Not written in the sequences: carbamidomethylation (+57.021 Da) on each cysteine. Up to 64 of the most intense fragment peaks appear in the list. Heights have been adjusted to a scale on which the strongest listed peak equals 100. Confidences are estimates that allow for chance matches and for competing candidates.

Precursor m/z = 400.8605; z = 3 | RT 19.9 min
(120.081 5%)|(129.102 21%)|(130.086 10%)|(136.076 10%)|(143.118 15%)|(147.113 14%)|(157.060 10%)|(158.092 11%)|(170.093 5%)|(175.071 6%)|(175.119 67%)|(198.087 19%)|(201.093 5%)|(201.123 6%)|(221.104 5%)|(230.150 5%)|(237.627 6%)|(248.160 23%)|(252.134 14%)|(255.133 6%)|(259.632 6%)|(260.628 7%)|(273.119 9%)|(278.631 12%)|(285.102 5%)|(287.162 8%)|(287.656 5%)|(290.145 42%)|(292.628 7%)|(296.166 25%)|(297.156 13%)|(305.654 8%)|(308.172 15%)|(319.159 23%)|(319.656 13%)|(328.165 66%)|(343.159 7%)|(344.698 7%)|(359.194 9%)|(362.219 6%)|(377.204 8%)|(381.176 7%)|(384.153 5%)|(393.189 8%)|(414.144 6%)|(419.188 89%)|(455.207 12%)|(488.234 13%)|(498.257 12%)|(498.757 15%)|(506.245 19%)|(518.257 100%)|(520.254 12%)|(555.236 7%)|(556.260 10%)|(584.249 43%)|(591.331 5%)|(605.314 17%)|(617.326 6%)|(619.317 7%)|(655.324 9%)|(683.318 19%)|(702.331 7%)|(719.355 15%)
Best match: GLHM[Oxidation]EVVEDR [0.99]
PTMs: oxidation on M4 | Calculated monoisotopic mass: 1199.5605 Da | Precursor error: -0.7 ppm | Matched intensity: 48% | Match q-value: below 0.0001 | Observed mass: 1199.560 Da
Labelled peaks:
(120.081 5%) [unassigned]|(129.102 21%) [unassigned]|(130.086 10%) [unassigned]|(136.076 10%) [unassigned]|(143.118 15%) [a2]|(147.113 14%) [unassigned]|(157.060 10%) [unassigned]|(158.092 11%) [y1-NH3]|(170.093 5%) [unassigned]|(175.071 6%) [unassigned]|(175.119 67%) [y1]|(198.087 19%) [unassigned]|(201.093 5%) [y3-H2O++]|(201.123 6%) [unassigned]|(221.104 5%) [unassigned]|(230.150 5%) [unassigned]|(237.627 6%) [unassigned]|(248.160 23%) [unassigned]|(252.134 14%) [unassigned]|(255.133 6%) [unassigned]|(259.632 6%) [y4++]|(260.628 7%) [unassigned]|(273.119 9%) [y2-NH3]|(278.631 12%) [unassigned]|(285.102 5%) [internal-HM[Oxidation]]|(287.162 8%) [unassigned]|(287.656 5%) [unassigned]|(290.145 42%) [y2]|(292.628 7%) [b5++]|(296.166 25%) [unassigned]|(297.156 13%) [unassigned]|(305.654 8%) [unassigned]|(308.172 15%) [b3]|(319.159 23%) [unassigned]|(319.656 13%) [unassigned]|(328.165 66%) [unassigned]|(343.159 7%) [unassigned]|(344.698 7%) [unassigned]|(359.194 9%) [unassigned]|(362.219 6%) [unassigned]|(377.204 8%) [unassigned]|(381.176 7%) [unassigned]|(384.153 5%) [unassigned]|(393.189 8%) [unassigned]|(414.144 6%) [internal-HM[Oxidation]E]|(419.188 89%) [y3]|(455.207 12%) [b4]|(488.234 13%) [unassigned]|(498.257 12%) [unassigned]|(498.757 15%) [unassigned]|(506.245 19%) [unassigned]|(518.257 100%) [y4]|(520.254 12%) [b5-CH4SO]|(555.236 7%) [unassigned]|(556.260 10%) [unassigned]|(584.249 43%) [b5]|(591.331 5%) [unassigned]|(605.314 17%) [unassigned]|(617.326 6%) [y5]|(619.317 7%) [b6-CH4SO]|(655.324 9%) [a6]|(683.318 19%) [b6]|(702.331 7%) [unassigned]|(719.355 15%) [unassigned]

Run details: The sample analysed here came from Dicentrarchus labrax. Experimental condition: material: blood serum. Protein digestion was performed with trypsin. The mass spectrometer used for acquisition was Orbitrap Exploris 480.